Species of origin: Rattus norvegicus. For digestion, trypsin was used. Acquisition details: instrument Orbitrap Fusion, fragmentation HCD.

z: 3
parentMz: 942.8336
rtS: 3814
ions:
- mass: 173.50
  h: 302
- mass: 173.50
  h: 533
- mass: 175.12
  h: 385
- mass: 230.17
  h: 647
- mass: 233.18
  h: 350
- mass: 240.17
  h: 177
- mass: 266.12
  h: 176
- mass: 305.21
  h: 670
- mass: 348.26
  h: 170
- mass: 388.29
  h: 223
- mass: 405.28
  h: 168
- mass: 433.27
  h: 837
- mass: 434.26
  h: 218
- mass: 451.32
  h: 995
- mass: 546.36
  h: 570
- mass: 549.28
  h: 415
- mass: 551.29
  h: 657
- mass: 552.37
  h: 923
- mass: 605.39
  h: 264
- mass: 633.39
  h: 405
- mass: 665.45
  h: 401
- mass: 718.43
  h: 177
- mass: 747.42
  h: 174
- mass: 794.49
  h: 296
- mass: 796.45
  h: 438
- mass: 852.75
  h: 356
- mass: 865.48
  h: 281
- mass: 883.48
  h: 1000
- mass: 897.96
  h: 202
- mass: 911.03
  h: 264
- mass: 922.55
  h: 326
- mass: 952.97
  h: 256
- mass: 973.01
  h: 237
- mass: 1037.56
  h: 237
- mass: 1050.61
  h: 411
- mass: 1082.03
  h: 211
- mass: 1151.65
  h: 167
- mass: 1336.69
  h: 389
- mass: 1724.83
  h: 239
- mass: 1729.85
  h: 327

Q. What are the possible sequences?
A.
1. [+304.2071]-QISYSPGIC[+57.0215]SIEHQQEITK[+304.2071] | 99%

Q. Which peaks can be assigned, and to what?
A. 451.32 = y1 +K[+304.2071]; 552.37 = y2 +T; 665.45 = y3 +I; 794.49 = y4 +E; 922.55 = y5 +Q; 1050.61 = y6 +Q; 433.27 = b1 +[+304.2071]-Q; 546.36 = b2 +I; 633.39 = b3 +S; 796.45 = b4 +Y; 883.48 = b5 +S; 1037.56 = b7 +PG; 952.97 = b14++; 865.48 = b5-H2O; 405.28 = a1; 605.39 = a3; 266.12 = int(HQ); 305.21 = intact tag

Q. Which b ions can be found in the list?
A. b1, b2, b3, b4, b5, b7 and b14.

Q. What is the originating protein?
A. Serine/threonine-protein kinase MRCK alpha (Cdc42bpa, O54874), residues 670 to 688.